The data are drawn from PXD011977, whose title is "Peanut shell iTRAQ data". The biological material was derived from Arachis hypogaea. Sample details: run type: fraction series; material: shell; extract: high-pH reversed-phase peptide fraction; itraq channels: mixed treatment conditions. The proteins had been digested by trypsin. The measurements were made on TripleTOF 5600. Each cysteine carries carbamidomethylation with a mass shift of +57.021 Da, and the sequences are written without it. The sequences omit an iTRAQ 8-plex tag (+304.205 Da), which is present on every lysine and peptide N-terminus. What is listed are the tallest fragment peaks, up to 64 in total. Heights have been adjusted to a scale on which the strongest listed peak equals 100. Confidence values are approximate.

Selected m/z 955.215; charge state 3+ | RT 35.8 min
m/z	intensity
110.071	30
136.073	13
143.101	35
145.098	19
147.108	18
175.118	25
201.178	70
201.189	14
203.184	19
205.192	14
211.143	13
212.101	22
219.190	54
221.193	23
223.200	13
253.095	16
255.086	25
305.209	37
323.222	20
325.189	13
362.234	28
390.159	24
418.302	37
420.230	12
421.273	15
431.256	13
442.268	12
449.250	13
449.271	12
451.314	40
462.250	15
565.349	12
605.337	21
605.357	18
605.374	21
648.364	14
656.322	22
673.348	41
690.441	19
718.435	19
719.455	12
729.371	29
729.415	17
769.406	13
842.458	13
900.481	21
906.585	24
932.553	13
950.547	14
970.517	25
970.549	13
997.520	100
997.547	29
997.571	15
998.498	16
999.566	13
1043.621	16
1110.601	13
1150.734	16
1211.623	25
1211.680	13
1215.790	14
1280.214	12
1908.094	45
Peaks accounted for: [(175.118, "y1 +R"), (462.250, "y3 +TW"), (673.348, "y5 +PN"), (900.481, "y7 +NI"), (997.520, "y8 +P"), (1110.601, "y9 +I"), (362.234, "b1 +G"), (449.271, "b2 +S"), (605.357, "b4 +VG"), (718.435, "b5 +I"), (1150.734, "b6 +K"), (656.322, "y5-NH3"), (769.406, "y6-NH3"), (431.256, "b2-H2O"), (421.273, "a2"), (690.441, "a5"), (325.189, "int. IPN")]
Proposed peptide: GSVGIKPEYLTIPNIPNTWR - very strong
Modifications: only the fixed ones; Formula: C118[13C]14H211N33[15N]2O35; Matched intensity: 28%; Bond coverage: 11 of 19; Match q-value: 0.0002; Measured neutral mass: 2862.623 Da